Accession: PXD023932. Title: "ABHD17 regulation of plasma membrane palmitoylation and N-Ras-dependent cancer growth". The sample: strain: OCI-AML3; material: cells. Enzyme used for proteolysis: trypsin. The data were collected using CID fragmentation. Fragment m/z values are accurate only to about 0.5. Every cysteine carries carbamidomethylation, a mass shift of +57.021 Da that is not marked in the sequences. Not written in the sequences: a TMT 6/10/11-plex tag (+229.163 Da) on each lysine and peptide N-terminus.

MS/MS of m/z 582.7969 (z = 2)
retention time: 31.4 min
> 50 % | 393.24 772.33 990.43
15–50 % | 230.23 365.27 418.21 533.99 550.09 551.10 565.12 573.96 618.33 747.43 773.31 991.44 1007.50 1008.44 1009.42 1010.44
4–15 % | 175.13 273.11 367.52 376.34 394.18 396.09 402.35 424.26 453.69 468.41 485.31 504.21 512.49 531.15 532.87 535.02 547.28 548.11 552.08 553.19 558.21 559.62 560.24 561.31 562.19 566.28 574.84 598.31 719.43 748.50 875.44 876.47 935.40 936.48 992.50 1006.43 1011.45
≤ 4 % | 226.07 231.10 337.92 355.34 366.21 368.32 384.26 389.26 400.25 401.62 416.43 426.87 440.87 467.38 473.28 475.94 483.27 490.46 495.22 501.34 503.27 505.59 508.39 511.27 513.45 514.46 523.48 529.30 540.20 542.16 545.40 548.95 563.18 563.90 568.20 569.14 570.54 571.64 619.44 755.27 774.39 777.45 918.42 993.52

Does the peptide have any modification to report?
No, nothing to report.

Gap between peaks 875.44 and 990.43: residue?
Subtraction gives 114.99, which matches the residue mass of aspartate (D) (115.03).

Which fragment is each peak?
175.13 (y1) | 418.21 (y3) | 547.28 (y4) | 772.33 (y6) | 393.24 (b1) | 618.33 (b3) | 747.43 (b4) | 875.44 (b5) | 990.43 (b6) | 273.11 (y2-NH3) | 529.30 (y4-H2O) | 365.27 (a1) | 719.43 (a4) | 573.96 (p-H2O^2) | 394.18 (b1+i) | 619.44 (b3+i) | 748.50 (b4+i) | 773.31 (y6+i) | 876.47 (b5+i) | 991.44 (b6+i)

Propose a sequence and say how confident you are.
- YPQEQDR [98%]

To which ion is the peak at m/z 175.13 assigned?
Peak m/z 175.13 -> y1: the last residue (R), charge 1+.

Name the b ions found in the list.
b1, b3, b4, b5 and b6.

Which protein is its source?
Sugar transporter SWEET1 (SLC50A1, Q9BRV3), residues 208 to 214.

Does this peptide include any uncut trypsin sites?
Zero missed sites.